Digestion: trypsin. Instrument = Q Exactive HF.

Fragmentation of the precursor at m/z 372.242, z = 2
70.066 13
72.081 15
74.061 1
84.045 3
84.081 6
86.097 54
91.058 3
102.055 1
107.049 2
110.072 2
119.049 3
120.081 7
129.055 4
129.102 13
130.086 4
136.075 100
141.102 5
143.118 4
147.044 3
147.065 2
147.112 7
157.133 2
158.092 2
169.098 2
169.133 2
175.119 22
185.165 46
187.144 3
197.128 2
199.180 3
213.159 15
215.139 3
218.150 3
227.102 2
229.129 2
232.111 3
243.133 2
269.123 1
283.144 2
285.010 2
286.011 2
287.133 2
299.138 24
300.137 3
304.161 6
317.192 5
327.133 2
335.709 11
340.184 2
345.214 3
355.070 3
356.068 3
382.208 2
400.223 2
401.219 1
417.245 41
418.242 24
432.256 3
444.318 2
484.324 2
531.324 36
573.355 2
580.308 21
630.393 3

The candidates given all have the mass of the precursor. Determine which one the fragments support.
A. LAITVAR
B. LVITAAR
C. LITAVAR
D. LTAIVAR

Answer B: LVITAAR.

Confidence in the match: 99%
What each peak is:
86.097	imm. L/I
185.165	a2
531.324	y5
418.242	y4
175.119	y1
213.159	b2
72.081	imm. V
317.192	y3
630.393	y6
158.092	y1-NH3
229.129	y2-NH3
74.061	imm. T